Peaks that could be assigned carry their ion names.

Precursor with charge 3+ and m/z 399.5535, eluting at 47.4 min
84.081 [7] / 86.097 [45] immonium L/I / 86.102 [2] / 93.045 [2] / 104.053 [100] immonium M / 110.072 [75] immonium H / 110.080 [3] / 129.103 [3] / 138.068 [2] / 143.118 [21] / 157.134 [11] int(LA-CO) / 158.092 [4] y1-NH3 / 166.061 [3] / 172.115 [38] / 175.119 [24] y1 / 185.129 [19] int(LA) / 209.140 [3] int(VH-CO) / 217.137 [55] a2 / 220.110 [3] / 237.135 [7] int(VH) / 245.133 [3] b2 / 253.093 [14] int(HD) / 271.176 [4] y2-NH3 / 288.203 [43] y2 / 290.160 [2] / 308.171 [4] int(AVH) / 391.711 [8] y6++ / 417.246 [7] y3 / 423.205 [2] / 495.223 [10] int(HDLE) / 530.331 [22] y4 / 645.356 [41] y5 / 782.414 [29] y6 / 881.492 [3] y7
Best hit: MLAVHDLEIR
Assignment confidence: 99%
Monoisotopic mass: 1195.6383 Da
Cleavages seen: 8 of 9
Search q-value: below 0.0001
Neutral mass: 1195.639 Da
Order taken from the database: M1-L2

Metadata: The analysed material came from Microbacterium sp. Experimental condition: strain: HG3. Peptides were produced with trypsin as the protease. The instrument in this experiment was Q Exactive HF.